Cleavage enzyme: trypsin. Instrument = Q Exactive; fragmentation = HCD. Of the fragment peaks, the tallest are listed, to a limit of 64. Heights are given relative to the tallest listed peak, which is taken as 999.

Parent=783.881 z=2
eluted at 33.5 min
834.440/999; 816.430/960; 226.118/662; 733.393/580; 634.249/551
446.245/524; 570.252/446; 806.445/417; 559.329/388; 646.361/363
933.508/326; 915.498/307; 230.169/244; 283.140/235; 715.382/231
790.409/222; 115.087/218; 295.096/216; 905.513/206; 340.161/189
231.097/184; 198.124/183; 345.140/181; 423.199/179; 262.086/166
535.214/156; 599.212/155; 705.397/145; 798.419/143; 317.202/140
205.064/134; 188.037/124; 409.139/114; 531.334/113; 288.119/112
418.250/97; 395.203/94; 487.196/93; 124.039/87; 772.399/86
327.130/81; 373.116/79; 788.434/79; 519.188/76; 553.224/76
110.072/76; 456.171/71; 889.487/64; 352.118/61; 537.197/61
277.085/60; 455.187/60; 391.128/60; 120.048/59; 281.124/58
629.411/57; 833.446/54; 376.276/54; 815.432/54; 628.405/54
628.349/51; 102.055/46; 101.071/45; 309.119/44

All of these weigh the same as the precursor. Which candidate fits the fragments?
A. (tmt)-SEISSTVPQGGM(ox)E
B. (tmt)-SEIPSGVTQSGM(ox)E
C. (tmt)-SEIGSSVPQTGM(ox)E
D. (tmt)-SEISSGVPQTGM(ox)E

A, namely (tmt)-SEISSTVPQGGM(ox)E. b and y ion matches: 12 for A, 5 for B, 7 for C and 9 for D.

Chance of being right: 0.99
Explained peaks:
101.071 immonium Q
102.055 immonium E
198.124 internal-PQ-CO
205.064 internal-GM(ox)
226.118 internal-PQ
230.169 intact tag
231.097 y2-CH4SO
262.086 internal-GGM(ox)
277.085 y2-H2O
283.140 internal-PQG
288.119 y3-CH4SO
295.096 y2
317.202 b1
340.161 internal-PQGG
345.140 y4-CH4SO
352.118 y3
391.128 y4-H2O
409.139 y4
418.250 a2
446.245 b2
487.196 internal-PQGGM(ox)
519.188 y5-H2O
531.334 a3
537.197 y5
559.329 b3
570.252 y6-CH4SO
628.349 b4-H2O
634.249 y6
646.361 b4
705.397 a5
715.382 b5-H2O
733.393 b5
806.445 a6
816.430 b6-H2O
834.440 b6
905.513 a7
915.498 b7-H2O
933.508 b7